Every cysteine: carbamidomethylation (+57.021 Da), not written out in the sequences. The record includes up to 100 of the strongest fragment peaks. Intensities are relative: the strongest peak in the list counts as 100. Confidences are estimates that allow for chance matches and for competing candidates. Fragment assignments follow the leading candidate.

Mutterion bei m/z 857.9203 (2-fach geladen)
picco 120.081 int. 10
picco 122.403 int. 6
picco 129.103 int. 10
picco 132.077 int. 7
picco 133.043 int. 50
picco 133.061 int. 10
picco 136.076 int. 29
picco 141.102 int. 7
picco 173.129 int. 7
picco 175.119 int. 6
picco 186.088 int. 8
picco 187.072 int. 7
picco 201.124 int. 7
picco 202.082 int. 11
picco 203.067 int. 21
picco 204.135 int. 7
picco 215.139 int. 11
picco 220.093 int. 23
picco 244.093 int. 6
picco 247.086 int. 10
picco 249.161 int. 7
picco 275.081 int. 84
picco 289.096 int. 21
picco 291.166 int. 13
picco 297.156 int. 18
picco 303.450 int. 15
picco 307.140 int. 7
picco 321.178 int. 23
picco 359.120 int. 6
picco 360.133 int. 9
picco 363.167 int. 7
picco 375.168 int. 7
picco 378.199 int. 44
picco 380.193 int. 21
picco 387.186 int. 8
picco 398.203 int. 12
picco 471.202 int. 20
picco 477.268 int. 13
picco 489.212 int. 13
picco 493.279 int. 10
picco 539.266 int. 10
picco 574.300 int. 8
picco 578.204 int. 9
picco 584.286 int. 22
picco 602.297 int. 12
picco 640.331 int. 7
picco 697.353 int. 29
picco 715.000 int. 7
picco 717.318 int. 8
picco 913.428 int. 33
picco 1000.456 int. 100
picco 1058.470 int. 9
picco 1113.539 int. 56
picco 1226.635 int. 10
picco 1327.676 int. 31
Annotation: none made
Likeliest peptide: no confident match
Measured neutral mass: 1713.826 Da

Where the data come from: The sample was prepared from Homo sapiens. Sample conditions: material: sputum. Proteins were cut into peptides with trypsin. The mass spectrometer was Q Exactive HF.